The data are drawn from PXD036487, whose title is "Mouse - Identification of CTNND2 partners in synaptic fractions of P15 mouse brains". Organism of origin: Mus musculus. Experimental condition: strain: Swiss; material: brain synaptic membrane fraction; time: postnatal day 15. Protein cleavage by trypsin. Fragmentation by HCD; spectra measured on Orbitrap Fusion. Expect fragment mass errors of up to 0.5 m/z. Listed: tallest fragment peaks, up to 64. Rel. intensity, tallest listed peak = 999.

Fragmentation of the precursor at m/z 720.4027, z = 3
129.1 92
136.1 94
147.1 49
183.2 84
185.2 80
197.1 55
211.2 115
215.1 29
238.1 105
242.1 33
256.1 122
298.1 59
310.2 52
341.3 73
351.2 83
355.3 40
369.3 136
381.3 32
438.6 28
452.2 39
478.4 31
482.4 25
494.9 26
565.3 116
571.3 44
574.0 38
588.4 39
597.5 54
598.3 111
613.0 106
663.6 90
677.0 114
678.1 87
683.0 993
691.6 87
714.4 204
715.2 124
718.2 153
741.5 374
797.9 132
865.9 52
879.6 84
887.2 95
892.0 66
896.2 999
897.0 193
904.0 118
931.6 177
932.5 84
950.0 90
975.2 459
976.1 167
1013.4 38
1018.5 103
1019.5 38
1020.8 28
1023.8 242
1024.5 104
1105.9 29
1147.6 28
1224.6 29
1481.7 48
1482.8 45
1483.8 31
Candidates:
  IPSAPVIPTHQTSVTTERPK (confident)
Error: +5.4 ppm
Explained intensity: 62%
Protein: Oxysterol-binding protein (Osbpl7, A2A716)
Protein positions: 219-238
Measured neutral mass: 2158.186 Da
Ions assigned:
129.1 92 y1-H2O
136.1 94 ?
147.1 49 y1
183.2 84 a2
185.2 80 ?
197.1 55 ?
211.2 115 b2
215.1 29 ?
238.1 105 ?
242.1 33 ?
256.1 122 ?
298.1 59 b3
310.2 52 ?
341.3 73 ?
351.2 83 b4-H2O
355.3 40 ?
369.3 136 b4
381.3 32 ?
438.6 28 ?
452.2 39 ?
478.4 31 ?
482.4 25 ?
494.9 26 y13^3+
565.3 116 b6
571.3 44 b11^2+
574.0 38 y10^2+
588.4 39 ?
597.5 54 ?
598.3 111 ?
613.0 106 b12-H2O^2+
663.6 90 ?
677.0 114 ?
678.1 87 ?
683.0 993 y19^3+
691.6 87 ?
714.4 204 ?
715.2 124 ?
718.2 153 ?
741.5 374 y13^2+
797.9 132 y14^2+
865.9 52 ?
879.6 84 ?
887.2 95 y16-H2O^2+
892.0 66 ?
896.2 999 y16^2+
897.0 193 ?
904.0 118 ?
931.6 177 y17^2+
932.5 84 ?
950.0 90 b18-NH3^2+ or b18-H2O^2+
975.2 459 y18^2+
976.1 167 ?
1013.4 38 ?
1018.5 103 y9
1019.5 38 y9 isotope
1020.8 28 ?
1023.8 242 y19^2+
1024.5 104 ?
1105.9 29 ?
1147.6 28 ?
1224.6 29 b12-H2O
1481.7 48 y13
1482.8 45 y13 isotope
1483.8 31 ?